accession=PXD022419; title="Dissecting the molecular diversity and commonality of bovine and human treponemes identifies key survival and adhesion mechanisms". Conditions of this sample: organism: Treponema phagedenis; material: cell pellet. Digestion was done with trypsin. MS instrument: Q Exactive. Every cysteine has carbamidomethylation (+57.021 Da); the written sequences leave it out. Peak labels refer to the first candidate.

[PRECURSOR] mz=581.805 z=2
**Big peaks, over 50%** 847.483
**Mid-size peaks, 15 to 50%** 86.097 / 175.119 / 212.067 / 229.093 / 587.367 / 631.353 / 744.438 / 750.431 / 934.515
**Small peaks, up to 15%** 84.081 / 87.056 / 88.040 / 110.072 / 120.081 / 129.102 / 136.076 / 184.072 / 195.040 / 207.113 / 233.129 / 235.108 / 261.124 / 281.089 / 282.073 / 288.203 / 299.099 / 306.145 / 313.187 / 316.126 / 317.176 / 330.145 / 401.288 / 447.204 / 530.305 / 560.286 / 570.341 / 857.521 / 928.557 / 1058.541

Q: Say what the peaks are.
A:
| m/z | ion |
|---|---|
| 847.483 | y6 |
| 934.515 | y7 |
| 587.367 | y4 |
| 86.097 | Imm-L/I |
| 750.431 | y5 |
| 229.093 | b2 |
| 212.067 | b2-17 |
| 175.119 | y1 |
| 401.288 | y3 |
| 136.076 | Imm-Y |
| 447.204 | internal PYW |
| 87.056 | a1 |
| 288.203 | y2 |
| 233.129 | internal PY-28 |
| 299.099 | b3-17 |
| 261.124 | internal PY |
| 560.286 | internal PYWL |
| 316.126 | b3 |
| 570.341 | y4-17 |

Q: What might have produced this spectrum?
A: NNSPYWLIR, 99%
Looks chimeric with: SFALITQVAGR, 2+, precursor 581.83. Ions: b2 235.108, b3 306.145, y5 530.305, y6 631.353, y7 744.438, y8 857.521, y9 928.557